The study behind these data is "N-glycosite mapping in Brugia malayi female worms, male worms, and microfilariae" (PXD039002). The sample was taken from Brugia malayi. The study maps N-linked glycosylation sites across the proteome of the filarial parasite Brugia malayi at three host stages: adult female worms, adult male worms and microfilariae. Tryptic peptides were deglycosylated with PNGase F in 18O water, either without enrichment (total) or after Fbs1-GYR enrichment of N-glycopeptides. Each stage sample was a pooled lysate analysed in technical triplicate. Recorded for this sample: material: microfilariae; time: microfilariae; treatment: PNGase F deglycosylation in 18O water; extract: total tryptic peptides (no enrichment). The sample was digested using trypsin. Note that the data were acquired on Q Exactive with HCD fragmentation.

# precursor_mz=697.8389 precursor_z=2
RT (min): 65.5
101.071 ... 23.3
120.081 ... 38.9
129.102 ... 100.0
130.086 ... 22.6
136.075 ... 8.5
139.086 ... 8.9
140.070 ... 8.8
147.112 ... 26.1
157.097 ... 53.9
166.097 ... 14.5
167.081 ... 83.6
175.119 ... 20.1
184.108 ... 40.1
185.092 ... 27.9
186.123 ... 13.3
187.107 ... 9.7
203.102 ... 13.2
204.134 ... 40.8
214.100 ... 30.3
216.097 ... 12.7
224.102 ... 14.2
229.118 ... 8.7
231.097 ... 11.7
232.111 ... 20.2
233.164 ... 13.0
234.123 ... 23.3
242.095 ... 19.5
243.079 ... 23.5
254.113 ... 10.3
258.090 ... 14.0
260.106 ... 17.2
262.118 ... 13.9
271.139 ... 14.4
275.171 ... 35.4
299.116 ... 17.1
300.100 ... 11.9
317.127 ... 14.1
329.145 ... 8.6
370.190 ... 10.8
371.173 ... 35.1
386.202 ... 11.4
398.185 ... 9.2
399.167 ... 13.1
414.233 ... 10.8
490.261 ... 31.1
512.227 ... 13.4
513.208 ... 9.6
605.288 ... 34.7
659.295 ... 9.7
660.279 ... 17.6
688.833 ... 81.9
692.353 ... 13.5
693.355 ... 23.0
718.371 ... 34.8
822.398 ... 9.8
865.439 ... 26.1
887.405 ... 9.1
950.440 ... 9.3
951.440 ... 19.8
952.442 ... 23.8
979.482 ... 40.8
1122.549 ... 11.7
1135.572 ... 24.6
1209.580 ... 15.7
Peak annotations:
m/z 147.112: y1 +K
m/z 204.134: y2 +G
m/z 275.171: y3 +A
m/z 490.261: y5 +SQ
m/z 605.288: y6 +D
m/z 718.371: y7 +L
m/z 865.439: y8 +F
m/z 979.482: y9 +N
m/z 1135.572: y11 +GV
m/z 260.106: b2 +QM
m/z 317.127: b3 +G
m/z 129.102: y1-H2O
m/z 130.086: y1-NH3
m/z 186.123: y2-H2O
m/z 187.107: y2-NH3
m/z 386.202: y4-NH3
m/z 242.095: b2-H2O
m/z 243.079: b2-NH3
m/z 299.116: b3-H2O
m/z 300.100: b3-NH3
m/z 398.185: b4-H2O
m/z 399.167: b4-NH3
m/z 512.227: b5-H2O
m/z 513.208: b5-NH3
m/z 659.295: b6-H2O
m/z 660.279: b6-NH3
m/z 887.405: b8-H2O
m/z 101.071: a1
m/z 232.111: a2
m/z 688.833: prec-H2O(2+)
m/z 157.097: int. GV
m/z 216.097: int. SQ
m/z 229.118: int. LD
m/z 234.123: int. NF-CO
m/z 262.118: int. NF
m/z 271.139: int. GVN
m/z 120.081: immonium F
Best match: QMGVNFLDSQAGK, high, 99%
Chemical formula: C59H95N17O20S
Precursor error: -2.0 ppm
Explained intensity: 64%
Bonds covered: 10 of 12
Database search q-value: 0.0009
Protein match: Uncharacterized protein (Bma-clik-1, A0A7I4NMH9)
Residues: 328-340
Precursor neutral mass: 1393.663 Da
Termini: one end was not made by the enzyme
Residues the ladder does not order: Q1-M2, S9-Q10